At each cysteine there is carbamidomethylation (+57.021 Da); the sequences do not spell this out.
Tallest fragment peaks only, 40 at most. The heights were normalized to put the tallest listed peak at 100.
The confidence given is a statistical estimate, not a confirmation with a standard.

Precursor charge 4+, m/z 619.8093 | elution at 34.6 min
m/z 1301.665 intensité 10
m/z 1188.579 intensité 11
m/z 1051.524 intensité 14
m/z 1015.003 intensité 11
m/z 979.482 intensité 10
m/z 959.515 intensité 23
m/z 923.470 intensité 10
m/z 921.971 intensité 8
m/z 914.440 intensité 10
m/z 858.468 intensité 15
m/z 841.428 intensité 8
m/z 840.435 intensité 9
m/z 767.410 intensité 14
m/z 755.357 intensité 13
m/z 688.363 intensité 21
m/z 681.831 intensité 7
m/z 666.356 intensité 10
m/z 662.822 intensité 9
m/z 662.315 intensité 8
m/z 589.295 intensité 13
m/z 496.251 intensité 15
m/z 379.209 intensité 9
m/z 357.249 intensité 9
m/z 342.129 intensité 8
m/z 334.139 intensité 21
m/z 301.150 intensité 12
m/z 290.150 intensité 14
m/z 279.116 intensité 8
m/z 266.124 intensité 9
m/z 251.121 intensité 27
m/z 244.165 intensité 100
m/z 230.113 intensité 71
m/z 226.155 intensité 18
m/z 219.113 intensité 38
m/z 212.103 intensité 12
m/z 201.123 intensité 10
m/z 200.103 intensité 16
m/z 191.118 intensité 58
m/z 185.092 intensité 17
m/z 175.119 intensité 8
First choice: TGAAFADYGAHIIHGAANAM[+15.9949]YLPK
Confidence: 0.99
Mods: oxidation on M20 | Calculated monoisotopic mass: 2475.2005 Da | Bond coverage: 12 of 23 | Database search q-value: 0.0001 | Protein match: Alcohol dehydrogenase, iron-dependent (adhE, C7GES6) | Protein's organism: Roseburia intestinalis | Observed mass: 2475.208 Da | Order taken from the database: T1-A3, G9-I12, G15-A16, A17-Y21, P23-K24
Ion assignments: y(2) = 244.165 | b(3) = 230.113 | int(AF-CO) = 191.118 | int(AF) = 219.113 | int(FAD) = 334.139 | y(2)-H2O = 226.155 | int(GAA) = 200.103 | int(AAF) = 290.150 | y(10) = 1051.524 | b(3)-H2O = 212.103 | b(4) = 301.150 | y(11) = 1188.579 | y(19)++ = 1015.003 | y(18)++ = 979.482 | y(8) = 923.470 | y(12) = 1301.665 | int(GAH) = 266.124 | y(3) = 357.249 | y(16)++ = 840.435 | int(GAHI) = 379.209 | y(17)++ = 921.971

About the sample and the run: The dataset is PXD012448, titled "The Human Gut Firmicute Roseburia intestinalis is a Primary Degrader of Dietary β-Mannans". Material from Roseburia intestinalis L1-82 was analysed. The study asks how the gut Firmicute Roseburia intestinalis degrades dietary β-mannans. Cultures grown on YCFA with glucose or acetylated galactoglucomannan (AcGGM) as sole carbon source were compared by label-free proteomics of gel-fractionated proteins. Sample details: strain: L1-82; genome: PRJNA30005; medium: YCFA with 0.5% glucose; time: mid-exponential phase. Enzyme used for proteolysis: trypsin. Instrument: Q Exactive (fragmentation by HCD).